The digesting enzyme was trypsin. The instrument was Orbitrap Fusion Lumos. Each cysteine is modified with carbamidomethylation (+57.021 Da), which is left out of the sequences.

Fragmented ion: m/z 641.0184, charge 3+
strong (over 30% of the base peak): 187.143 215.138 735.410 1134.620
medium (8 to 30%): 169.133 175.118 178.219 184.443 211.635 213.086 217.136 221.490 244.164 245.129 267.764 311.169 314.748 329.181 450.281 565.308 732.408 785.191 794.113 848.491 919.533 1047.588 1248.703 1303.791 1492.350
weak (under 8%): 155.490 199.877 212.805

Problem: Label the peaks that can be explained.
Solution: y1 = 175.118 | y3 = 450.281 | y4 = 565.308 | y6 = 735.410 | y7 = 848.491 | y8 = 919.533 | y9 = 1047.588 | y10 = 1134.620 | b2 = 215.138 | a2 = 187.143 | LM-CO internal = 217.136 | LM internal = 245.129 | INT-H2O internal = 311.169 | INT internal = 329.181

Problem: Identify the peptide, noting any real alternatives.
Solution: {"TLMINTLSQALGLDFKR": 0.99}

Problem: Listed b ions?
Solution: b2.

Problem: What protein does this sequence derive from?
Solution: ATPase associated with various cellular activities, AAA_3 (Fjoh_1950, A5FII6), residues 56 to 72.

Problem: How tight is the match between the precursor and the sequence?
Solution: The calculated m/z comes out at 641.0240, for an error of -8.8 ppm.